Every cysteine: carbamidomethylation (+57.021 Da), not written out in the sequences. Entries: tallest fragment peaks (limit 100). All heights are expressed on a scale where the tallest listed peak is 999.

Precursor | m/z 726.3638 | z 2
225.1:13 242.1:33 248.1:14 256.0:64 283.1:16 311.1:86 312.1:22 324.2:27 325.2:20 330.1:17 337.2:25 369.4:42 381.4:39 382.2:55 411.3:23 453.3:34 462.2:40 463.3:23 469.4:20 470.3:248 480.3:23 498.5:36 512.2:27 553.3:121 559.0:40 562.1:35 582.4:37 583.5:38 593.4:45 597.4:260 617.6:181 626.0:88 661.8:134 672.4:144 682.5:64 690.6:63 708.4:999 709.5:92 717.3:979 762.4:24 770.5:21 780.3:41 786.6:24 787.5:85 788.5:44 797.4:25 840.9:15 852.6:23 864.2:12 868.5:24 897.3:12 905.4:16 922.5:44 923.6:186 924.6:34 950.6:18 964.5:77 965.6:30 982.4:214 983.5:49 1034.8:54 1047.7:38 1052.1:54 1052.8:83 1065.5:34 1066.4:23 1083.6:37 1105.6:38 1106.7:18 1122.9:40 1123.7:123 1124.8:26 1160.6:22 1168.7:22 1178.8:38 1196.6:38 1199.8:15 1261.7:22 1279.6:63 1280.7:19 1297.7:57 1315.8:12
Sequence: EAQAEK(+8)DSDTLTK(+8)
P(correct): 0.99
Theoretical neutral mass: 1450.7122 Da
Error: +0.6 ppm
Explained intensity: 53%
Backbone bonds with an ion: 10 of 12
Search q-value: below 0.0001
Protein's organism: Staphylococcus aureus
Explained peaks:
b3-H2O 311.1
y3 369.4
b4-H2O 382.2
y4 470.3
b5-NH3 512.2
y10-H2O++ 553.3
y11-H2O++ 617.6
y12++ 661.8
y6 672.4
precursor-H2O++ 717.3
b7-H2O 762.4
y7-NH3 770.5
b7 780.3
y7 787.5
y7 iso1 788.5
y8 923.6
y8 iso1 924.6
b9-H2O 964.5
b9 982.4
b9 iso1 983.5
y9 1052.8
b10-H2O 1065.5
b10 1083.6
y10-H2O 1105.6
y10 1123.7
y10 iso1 1124.8
b11 1196.6
b12-H2O 1279.6
b12 1297.7

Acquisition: The sample is from Staphylococcus aureus subsp. aureus str. Newman. Conditions of this sample: strain: Newman; material: cells; medium: chemically defined medium without methionine; treatment: methionine addition after methionine deprivation; dose: 10 mM methionine. Peptides were generated by digestion with trypsin. Fragments were measured at unit resolution, so match them within 0.5 m/z.